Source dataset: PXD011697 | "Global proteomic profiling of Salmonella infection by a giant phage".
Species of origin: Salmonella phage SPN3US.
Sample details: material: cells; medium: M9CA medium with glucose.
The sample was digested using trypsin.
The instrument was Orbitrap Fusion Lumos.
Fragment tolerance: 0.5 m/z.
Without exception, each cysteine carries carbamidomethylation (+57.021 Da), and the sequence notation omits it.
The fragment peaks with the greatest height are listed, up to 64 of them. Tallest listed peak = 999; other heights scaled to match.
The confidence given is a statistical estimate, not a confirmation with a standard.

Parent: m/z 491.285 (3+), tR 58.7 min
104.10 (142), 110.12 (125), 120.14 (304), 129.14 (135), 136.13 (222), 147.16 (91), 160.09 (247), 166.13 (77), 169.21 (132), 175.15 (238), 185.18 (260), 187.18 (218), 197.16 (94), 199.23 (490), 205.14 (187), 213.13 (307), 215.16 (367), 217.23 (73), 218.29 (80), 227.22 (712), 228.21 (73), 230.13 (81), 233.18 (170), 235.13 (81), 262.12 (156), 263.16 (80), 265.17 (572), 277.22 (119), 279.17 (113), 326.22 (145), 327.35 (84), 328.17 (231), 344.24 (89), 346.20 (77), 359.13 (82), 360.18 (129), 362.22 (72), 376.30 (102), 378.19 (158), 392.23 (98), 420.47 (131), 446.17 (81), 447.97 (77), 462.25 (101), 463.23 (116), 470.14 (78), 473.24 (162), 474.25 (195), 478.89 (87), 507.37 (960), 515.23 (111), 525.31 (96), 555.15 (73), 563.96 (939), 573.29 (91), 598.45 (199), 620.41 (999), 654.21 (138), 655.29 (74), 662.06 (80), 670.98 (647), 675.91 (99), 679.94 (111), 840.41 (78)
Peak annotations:
175.15 y1
515.23 y5
478.89 y9²⁺
507.37 y10²⁺
563.96 y11²⁺
620.41 y12²⁺
670.98 y13²⁺
447.97 y13³⁺
233.18 b2
346.20 b3
662.06 y13-H2O²⁺
215.16 b2-H2O
328.17 b3-H2O
205.14 a2
104.10 imm M
First choice: MTLLGTALRPAATR
Confidence: very strong
Could also be: none
Mods: none
Formula: C63H114N20O18S
Calculated monoisotopic mass: 1470.8341 Da
Backbone bonds with an ion: 7 of 13
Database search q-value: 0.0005
Order not shown by the fragments: T6-R9, P10-T13